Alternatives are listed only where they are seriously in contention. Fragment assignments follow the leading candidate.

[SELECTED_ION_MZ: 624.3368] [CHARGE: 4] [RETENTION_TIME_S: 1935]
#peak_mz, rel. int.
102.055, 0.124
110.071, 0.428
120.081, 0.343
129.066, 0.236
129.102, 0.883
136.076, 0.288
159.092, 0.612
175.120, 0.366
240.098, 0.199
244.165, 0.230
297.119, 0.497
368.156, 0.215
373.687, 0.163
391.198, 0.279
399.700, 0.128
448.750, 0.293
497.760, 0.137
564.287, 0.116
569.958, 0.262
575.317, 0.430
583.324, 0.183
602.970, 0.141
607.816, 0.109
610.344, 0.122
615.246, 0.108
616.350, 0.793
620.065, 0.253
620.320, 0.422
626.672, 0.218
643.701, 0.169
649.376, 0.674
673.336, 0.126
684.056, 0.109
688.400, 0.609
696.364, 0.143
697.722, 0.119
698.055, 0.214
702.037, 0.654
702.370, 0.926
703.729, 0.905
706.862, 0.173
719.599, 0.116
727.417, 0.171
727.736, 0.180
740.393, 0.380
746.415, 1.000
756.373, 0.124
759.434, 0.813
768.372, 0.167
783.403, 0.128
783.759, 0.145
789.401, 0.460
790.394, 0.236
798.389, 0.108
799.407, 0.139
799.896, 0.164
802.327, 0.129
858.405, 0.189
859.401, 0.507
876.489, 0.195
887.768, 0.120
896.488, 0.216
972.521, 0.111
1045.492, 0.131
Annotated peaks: {"y18³⁺ isotope": 702.370, "y7": 759.434, "y18³⁺": 702.037, "imm. W": 159.092, "y6": 688.400, "y20³⁺": 789.401, "y5": 575.317, "imm. H": 110.071, "y19³⁺": 740.393, "y1": 175.120, "imm. F": 120.081, "y8²⁺": 448.750, "b3": 391.198, "y16³⁺": 626.672, "y8": 896.488, "y12-NH3²⁺": 696.364, "b15³⁺": 602.970, "imm. E": 102.055}
Best candidate: KFDPEARIEKPTWHALAESLR
Confidence: highly likely, 90%
Chemical formula: C113H176N32O32
Calculated mass: 2493.3128 Da
Mass error: +2.1 ppm
Explained intensity: 38%
Bond coverage: 9 of 20
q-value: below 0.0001
Species: Akkermansia muciniphila
Order not shown by the fragments: P4-E5, A6-W13, A17-L20

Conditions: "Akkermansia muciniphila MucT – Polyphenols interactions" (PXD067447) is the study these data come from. The sample originates from Akkermansia muciniphila ATCC BAA-835. Sample conditions: strain: MucT (ATCC BAA-835); material: cells; medium: basal medium; treatment: vehicle control; time: 21 h. The digesting enzyme was trypsin. MS instrument: Orbitrap Exploris 480 | fragmentation: HCD.